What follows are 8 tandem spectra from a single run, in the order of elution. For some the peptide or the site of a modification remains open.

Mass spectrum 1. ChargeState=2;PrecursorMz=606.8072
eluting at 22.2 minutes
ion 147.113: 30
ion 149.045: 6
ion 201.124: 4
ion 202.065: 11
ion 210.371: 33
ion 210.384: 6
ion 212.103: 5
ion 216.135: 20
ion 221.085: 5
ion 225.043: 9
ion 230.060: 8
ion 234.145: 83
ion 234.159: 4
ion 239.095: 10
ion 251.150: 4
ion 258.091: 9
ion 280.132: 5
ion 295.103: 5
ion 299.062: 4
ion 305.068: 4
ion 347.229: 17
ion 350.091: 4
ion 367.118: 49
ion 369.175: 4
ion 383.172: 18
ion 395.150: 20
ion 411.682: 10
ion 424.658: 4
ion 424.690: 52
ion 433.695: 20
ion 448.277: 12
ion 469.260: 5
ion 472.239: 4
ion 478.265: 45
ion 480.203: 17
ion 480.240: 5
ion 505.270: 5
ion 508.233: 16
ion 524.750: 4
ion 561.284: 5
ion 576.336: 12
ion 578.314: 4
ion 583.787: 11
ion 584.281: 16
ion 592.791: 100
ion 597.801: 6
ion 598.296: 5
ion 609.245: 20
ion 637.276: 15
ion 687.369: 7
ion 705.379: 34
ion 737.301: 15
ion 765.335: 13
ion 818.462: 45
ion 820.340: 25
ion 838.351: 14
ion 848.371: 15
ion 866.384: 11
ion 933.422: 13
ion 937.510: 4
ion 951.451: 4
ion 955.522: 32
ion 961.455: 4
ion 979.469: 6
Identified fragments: none made
Leading candidate: none found
Neutral mass: 1211.600 Da

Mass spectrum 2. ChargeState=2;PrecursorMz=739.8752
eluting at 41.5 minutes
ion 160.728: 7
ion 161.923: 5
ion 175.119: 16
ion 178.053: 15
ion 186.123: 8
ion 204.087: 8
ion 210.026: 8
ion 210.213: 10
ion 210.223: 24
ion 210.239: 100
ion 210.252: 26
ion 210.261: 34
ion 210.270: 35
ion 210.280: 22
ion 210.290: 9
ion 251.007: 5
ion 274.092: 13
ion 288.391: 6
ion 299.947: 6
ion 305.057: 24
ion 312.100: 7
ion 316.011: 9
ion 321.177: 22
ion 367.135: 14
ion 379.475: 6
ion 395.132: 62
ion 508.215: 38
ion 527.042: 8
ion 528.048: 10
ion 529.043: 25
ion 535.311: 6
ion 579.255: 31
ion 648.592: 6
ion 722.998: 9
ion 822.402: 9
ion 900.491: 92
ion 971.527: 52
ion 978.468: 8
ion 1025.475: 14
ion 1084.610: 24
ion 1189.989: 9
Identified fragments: 175.119 y1 +R; 900.491 y8; 971.527 y9 +A; 1084.610 y10 +L; 395.132 b3 +[Formyl]-DNH; 508.215 b4 +L; 579.255 b5 +A; 367.135 a3
Leading candidate: [Formyl]-DNHLAPGQQTTLR
Conf.: speculative, 30%
Neutral mass: 1477.736 Da

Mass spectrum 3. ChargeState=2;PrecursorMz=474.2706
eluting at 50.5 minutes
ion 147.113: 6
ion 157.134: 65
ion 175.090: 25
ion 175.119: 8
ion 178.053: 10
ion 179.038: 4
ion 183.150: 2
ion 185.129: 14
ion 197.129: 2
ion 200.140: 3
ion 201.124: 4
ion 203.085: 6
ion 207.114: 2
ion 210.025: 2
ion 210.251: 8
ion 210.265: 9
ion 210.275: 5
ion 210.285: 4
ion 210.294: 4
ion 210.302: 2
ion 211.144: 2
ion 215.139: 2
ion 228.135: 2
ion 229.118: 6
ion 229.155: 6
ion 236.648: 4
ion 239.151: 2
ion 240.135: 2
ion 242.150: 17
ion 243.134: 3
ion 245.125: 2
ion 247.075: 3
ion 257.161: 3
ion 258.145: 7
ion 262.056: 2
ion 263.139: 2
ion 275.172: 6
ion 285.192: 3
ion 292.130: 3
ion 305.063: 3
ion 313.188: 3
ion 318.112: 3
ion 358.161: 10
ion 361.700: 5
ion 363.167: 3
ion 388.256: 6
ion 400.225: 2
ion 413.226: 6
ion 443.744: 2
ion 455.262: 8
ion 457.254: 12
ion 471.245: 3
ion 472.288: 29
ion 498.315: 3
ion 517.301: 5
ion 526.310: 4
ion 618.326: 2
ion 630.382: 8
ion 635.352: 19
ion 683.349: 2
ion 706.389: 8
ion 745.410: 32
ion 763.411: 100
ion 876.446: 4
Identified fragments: 175.119 y1 +R; 472.288 y4 +PLS; 236.648 y4^2+; 635.352 y5 +Y; 706.389 y6 +A; 763.411 y7 +G; 185.129 b2 +AI; 242.150 b3 +G; 313.188 b4 +A; 245.125 y2-NH3; 455.262 y4-NH3; 228.135 y4-NH3^2+; 618.326 y5-NH3; 157.134 a2; 285.192 a4; 183.150 internal PL-CO; 201.124 internal LS; 211.144 internal PL; 292.130 internal GAY
Leading candidate: AIGAYPLSR
Conf.: firm, 99%
Mass error: +3.2 ppm
Matched intensity: 54%
Neutral mass: 946.527 Da

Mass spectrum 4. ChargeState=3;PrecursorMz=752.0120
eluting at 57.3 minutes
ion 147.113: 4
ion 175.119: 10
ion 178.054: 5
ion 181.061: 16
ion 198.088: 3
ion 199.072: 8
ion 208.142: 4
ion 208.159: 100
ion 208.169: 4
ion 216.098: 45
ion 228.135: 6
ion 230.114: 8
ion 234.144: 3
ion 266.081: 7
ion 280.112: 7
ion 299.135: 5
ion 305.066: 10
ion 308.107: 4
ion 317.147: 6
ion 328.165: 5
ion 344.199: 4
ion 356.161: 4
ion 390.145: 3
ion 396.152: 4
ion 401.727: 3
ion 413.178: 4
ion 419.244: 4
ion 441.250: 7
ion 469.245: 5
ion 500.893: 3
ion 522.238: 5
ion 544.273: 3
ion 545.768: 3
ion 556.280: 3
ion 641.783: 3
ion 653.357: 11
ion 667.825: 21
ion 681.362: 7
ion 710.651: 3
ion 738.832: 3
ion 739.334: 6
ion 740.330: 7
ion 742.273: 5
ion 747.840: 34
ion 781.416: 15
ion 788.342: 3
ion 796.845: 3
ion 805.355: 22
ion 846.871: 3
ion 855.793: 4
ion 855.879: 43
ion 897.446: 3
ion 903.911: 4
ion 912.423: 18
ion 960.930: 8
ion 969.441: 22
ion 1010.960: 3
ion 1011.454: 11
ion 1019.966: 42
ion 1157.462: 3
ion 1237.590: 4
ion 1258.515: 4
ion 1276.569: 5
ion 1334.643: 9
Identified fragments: 175.119 y1 +R; 419.244 y3 +LM; 653.357 y5 +PH; 781.416 y6 +Q; 545.768 y8^2+ +H[Carbamidomethyl]D; 1237.590 y9 +F; 1334.643 y10 +P; 667.825 y10^2+; 747.840 y11^2+ +C[Carbamidomethyl]; 805.355 y12^2+ +D; 855.879 y13^2+ +T; 912.423 y14^2+ +L; 969.441 y15^2+ +N; 1019.966 y16^2+ +T; 216.098 b2 +SQ; 317.147 b3 +T; 544.273 b5 +NL; 738.832 y11-H2O^2+; 739.334 y11-NH3^2+; 796.845 y12-NH3^2+; 846.871 y13-H2O^2+; 903.911 y14-NH3^2+; 960.930 y15-NH3^2+; 1010.960 y16-H2O^2+; 1011.454 y16-NH3^2+; 198.088 b2-H2O; 199.072 b2-NH3; 299.135 b3-H2O; 413.178 b4-H2O; 228.135 internal NL; 230.114 internal QT
Leading candidate: SQTNLTDC[Carbamidomethyl]PFH[Carbamidomethyl]DQPHLMR
Conf.: fair, 65%
Competing matches: SQTNLTDC[Carbamidomethyl]PFHD[Carbamidomethyl]QPHLMR - speculative, 10%
The peaks do not settle the modification site.
Neutral mass: 2253.014 Da

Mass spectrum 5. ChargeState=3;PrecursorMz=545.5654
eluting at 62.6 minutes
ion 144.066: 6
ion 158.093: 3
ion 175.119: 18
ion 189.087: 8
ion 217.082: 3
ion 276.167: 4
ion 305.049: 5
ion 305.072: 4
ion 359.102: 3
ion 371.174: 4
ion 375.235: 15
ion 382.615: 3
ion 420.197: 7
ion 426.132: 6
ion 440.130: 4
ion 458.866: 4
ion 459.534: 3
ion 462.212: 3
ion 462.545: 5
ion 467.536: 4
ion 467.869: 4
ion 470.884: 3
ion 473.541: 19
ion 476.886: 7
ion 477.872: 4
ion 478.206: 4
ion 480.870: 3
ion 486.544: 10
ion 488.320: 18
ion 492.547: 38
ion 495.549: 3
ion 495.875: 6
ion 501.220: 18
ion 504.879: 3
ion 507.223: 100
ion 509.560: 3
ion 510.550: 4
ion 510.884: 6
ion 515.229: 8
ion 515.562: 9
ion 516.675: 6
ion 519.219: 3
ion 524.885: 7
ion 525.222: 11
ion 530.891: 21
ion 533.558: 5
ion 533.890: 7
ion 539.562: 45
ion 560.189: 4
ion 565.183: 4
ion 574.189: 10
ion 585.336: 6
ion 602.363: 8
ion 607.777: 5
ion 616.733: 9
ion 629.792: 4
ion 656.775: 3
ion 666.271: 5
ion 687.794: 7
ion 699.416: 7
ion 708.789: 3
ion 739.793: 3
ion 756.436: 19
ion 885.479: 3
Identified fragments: 175.119 y1 +R; 276.167 y2 +T; 375.235 y3 +V; 488.320 y4 +L; 602.363 y5 +N; 699.416 y6 +P; 756.436 y7 +G; 462.212 y8^2+ +E[Cation:Ca]; 629.792 y11^2+ +FST; 420.197 y11^3+; 473.541 y12^3+ +C[Carbamidomethyl]; 507.223 y13^3+ +T; 217.082 b2 +DT; 158.093 y1-NH3; 585.336 y5-NH3; 359.102 b3-H2O; 189.087 a2; 539.562 parent-H2O^3+
Leading candidate: DTC[Carbamidomethyl]FSTEGPNLVTR with a calcium ion in place of two protons (+37.947 Da) (unlocalised)
Conf.: good, 90%
Neutral mass: 1633.674 Da

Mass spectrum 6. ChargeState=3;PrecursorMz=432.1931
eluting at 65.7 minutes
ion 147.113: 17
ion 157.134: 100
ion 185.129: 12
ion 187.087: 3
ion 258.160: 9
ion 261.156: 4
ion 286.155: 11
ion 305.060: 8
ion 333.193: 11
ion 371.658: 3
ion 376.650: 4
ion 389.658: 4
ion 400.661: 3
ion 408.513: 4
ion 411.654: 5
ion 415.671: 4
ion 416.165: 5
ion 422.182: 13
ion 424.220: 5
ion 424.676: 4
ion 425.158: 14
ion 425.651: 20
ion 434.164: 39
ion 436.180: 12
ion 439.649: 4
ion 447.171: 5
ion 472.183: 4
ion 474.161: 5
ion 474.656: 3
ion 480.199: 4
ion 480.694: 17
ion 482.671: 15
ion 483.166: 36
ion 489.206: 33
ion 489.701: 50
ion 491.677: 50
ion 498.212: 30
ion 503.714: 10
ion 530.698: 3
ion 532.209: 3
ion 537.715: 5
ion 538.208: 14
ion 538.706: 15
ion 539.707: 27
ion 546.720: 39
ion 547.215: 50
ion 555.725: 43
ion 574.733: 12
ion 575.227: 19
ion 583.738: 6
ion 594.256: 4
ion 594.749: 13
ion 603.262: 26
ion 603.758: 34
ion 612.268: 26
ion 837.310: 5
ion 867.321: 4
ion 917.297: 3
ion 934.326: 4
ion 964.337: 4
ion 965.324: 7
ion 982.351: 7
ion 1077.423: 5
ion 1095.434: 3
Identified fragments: 147.113 y1 +K; 261.156 y2 +N; 424.220 y3 +Y; 424.676 y7^2+; 498.212 y8^2+ +F; 555.725 y9^2+ +D; 612.268 y10^2+ +L; 408.513 y10^3+; 185.129 b2 +AL; 415.671 y7-H2O^2+; 416.165 y7-NH3^2+; 489.206 y8-H2O^2+; 489.701 y8-NH3^2+; 546.720 y9-H2O^2+; 547.215 y9-NH3^2+; 603.262 y10-H2O^2+; 603.758 y10-NH3^2+; 157.134 a2
Leading candidate: ALDFAVSEYNK with a calcium ion in place of two protons (+37.947 Da); the site is not settled
Conf.: good, 90%
Neutral mass: 1293.557 Da

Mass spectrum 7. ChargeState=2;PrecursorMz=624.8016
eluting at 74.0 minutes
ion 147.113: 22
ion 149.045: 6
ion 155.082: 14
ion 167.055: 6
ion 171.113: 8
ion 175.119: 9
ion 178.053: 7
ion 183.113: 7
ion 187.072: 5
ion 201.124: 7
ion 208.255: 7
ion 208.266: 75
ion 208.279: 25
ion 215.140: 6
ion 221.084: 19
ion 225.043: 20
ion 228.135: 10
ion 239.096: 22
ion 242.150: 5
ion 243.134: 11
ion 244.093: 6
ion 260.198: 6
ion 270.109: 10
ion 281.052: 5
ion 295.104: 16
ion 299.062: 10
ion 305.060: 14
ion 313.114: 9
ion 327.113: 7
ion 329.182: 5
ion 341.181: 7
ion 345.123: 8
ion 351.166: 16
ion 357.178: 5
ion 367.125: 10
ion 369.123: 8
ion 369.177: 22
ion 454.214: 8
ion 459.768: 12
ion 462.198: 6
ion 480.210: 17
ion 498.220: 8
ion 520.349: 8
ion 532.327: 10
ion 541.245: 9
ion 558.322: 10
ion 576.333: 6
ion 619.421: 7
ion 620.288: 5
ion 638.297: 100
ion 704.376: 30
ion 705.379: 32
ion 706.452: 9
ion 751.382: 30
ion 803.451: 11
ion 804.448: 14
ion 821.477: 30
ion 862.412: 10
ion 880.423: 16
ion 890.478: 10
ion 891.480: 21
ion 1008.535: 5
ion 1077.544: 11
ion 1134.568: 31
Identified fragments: 147.113 y1 +K; 454.214 y3 +C[Carbamidomethyl]F; 541.245 y4 +S; 638.297 y5 +P; 751.382 y6 +I; 880.423 y7 +E; 369.177 b4; 498.220 b5 +E; 620.288 y5-H2O; 862.412 y7-H2O; 351.166 b4-H2O; 480.210 b5-H2O; 341.181 a4; 327.113 internal PSC[Carbamidomethyl]-H2O; 345.123 internal PSC[Carbamidomethyl]
Leading candidate: D[Dehydrated]GTIEIPSC[Carbamidomethyl]FK
Conf.: fair, 65%
Competing matches: DGT[Dehydrated]IEIPSC[Carbamidomethyl]FK - speculative, 25%
The peaks do not settle the modification site.
Neutral mass: 1247.589 Da

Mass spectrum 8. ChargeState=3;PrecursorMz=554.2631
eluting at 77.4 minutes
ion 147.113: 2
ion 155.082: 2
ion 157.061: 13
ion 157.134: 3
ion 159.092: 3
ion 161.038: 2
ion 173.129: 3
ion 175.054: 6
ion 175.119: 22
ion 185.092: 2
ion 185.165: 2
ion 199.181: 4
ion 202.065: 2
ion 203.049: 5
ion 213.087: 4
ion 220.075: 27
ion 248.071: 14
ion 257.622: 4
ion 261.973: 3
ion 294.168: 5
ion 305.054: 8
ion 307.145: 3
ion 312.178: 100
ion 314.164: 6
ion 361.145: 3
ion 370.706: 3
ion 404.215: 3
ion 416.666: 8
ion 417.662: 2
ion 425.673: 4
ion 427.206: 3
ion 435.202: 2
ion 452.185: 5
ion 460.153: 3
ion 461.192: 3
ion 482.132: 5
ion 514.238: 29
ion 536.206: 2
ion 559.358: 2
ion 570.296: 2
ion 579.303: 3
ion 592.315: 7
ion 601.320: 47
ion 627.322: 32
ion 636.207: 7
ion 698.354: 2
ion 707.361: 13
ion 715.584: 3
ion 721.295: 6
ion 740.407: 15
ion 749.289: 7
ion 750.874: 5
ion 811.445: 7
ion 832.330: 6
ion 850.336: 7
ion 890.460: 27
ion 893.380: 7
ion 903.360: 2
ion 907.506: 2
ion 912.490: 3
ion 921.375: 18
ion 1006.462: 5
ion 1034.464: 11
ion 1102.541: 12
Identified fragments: 175.119 y1 +R; 312.178 y2 +H; 427.206 y3 +D; 514.238 y4 +S; 257.622 y4^2+; 627.322 y5 +L; 314.164 y5^2+; 740.407 y6 +L; 370.706 y6^2+; 811.445 y7 +A; 912.490 y8 +T; 707.361 y13^2+; 750.874 y14^2+ +S; 248.071 b2 +C[Carbamidomethyl]S; 482.132 b4 +PD[Cation:Na]; 636.207 b6 +PG; 749.289 b7 +L; 850.336 b8 +T; 921.375 b9 +A; 1034.464 b10 +L; 294.168 y2-H2O; 698.354 y13-H2O^2+; 832.330 b8-H2O; 903.360 b9-H2O; 220.075 a2; 721.295 a7; 893.380 a9; 1006.462 a10; 155.082 internal PG; 185.092 internal SP
Leading candidate: C[Carbamidomethyl]SPDPGLTALLSDHR + a sodium ion in place of a proton (+21.982 Da) (site open)
Conf.: good, 90%
Neutral mass: 1659.767 Da

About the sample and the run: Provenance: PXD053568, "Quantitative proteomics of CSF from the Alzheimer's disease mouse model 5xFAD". The specimen is from Mus musculus. Experimental condition: material: cerebrospinal fluid. Cleavage enzyme: trypsin. Instrument: Q Exactive HF; fragmentation: HCD.